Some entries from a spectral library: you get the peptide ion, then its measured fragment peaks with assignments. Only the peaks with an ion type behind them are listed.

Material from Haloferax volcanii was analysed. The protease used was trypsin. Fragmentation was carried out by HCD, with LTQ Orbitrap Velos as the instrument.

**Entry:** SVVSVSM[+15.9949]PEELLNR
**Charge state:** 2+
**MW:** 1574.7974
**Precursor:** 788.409
m/z  I(rel)  Annotation
159.1135  799  a2
175.1194  184  y1
187.1086  922  b2
227.1028  46  internal PE
256.1313  56  internal SVS-H2O
268.1670  67  b3-H2O
274.1381  45  internal SVS
286.1779  222  b3
289.1623  61  y2
355.1996  280  b4-H2O
356.1476  117  internal PEE
373.2101  101  b4
435.7373  57  y7++
515.3320  122  y4
644.3749  134  y5
756.4073  40  parent-CH4SO++
853.4442  74  y7-NH3
870.4715  999  y7
953.5099  139  y8-CH4SO
1017.5043  57  y8
1040.5416  806  y9-CH4SO
1104.5316  208  y9
1139.6155  185  y10-CH4SO
1226.6412  414  y11-CH4SO
1290.6300  73  y11
//
P(correct): 99%